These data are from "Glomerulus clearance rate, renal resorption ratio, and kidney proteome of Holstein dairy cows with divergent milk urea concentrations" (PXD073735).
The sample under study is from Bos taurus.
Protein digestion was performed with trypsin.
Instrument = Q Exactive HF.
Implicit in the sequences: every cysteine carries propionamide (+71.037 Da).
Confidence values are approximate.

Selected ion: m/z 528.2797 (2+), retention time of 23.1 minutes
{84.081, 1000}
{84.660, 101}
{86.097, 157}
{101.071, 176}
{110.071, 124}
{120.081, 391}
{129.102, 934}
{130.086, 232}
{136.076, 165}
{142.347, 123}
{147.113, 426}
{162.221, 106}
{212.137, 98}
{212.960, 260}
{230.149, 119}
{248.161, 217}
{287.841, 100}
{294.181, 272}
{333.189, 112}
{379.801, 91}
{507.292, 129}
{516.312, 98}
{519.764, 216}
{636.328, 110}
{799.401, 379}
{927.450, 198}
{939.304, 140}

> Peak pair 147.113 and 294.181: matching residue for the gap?
The residue matching the gap of 147.068 is phenylalanine (F), residue mass 147.068.

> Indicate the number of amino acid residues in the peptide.
It has 9 residues.

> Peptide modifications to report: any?
No, nothing to report.

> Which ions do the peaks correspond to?
ion	m/z
y1	147.113
y2	294.181
y5	507.292
y6	636.328
y7	799.401
y8	927.450
y1-18	129.102
y1-17	130.086
precursor-17(2+)	519.764
imm K-17	84.081
imm Q	101.071
imm F	120.081
imm Y	136.076

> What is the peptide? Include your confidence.
* KQYEGGVFK (secure, 99%)

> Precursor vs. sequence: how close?
Expected m/z 528.2796; deviation +0.1 ppm.

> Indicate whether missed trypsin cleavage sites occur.
Total missed: 1 (after K1).